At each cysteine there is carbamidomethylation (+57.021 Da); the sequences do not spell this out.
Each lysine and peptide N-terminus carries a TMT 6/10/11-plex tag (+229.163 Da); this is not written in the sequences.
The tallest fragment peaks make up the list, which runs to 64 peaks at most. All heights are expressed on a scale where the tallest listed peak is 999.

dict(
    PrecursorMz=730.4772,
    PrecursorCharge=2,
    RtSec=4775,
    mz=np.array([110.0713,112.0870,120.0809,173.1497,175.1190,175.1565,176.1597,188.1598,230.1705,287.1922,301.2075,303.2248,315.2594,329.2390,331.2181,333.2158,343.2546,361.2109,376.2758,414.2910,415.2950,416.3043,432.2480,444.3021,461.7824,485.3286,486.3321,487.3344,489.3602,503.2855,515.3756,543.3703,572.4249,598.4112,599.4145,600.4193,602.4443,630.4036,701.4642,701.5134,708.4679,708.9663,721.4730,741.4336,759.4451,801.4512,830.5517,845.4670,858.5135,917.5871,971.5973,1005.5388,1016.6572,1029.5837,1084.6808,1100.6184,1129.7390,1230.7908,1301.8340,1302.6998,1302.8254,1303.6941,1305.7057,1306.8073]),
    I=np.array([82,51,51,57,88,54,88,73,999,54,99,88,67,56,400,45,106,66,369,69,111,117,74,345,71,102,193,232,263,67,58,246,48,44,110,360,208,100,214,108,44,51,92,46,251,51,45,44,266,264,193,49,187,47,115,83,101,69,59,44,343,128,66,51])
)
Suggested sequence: TIVSQ[Deamidated]VILK (99%)
Mass error: -2.0 ppm; Intensity explained: 56%; Bond coverage: 8 of 8; Protein: Allophycocyanin alpha-B chain (syc1273_d, P11390); Protein positions: 2-10; Precursor neutral mass: 1458.940 Da; Residues whose order the peaks leave open: none
Assignments:
376.2758	y1
489.3602	y2
602.4443	y3
701.5134	y4
830.5517	y5
917.5871	y6
1016.6572	y7
1129.7390	y8
331.2181	b1
444.3021	b2
543.3703	b3
630.4036	b4
759.4451	b5
858.5135	b6
971.5973	b7
1084.6808	b8
741.4336	b5-H2O
303.2248	a1
416.3043	a2
515.3756	a3
721.4730	precursor-H2O++
230.1705	whole tag

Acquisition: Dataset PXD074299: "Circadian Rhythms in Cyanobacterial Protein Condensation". Source organism: Synechococcus elongatus PCC 7942 = FACHB-805. The study asks how the circadian clock controls glycogen metabolism in the cyanobacterium Synechococcus elongatus PCC 7942, focusing on rhythmic condensation of glycogen synthase GlgA. Cells collected at dawn and dusk were separated into insoluble pellet and soluble supernatant fractions, and their proteomes were compared by TMT-labelled quantitative proteomics. Sample conditions: strain: PCC 7942; time: dusk; extract: soluble supernatant fraction. Protease: trypsin. The measurements used Orbitrap Fusion Lumos as the mass spectrometer and HCD for fragmentation.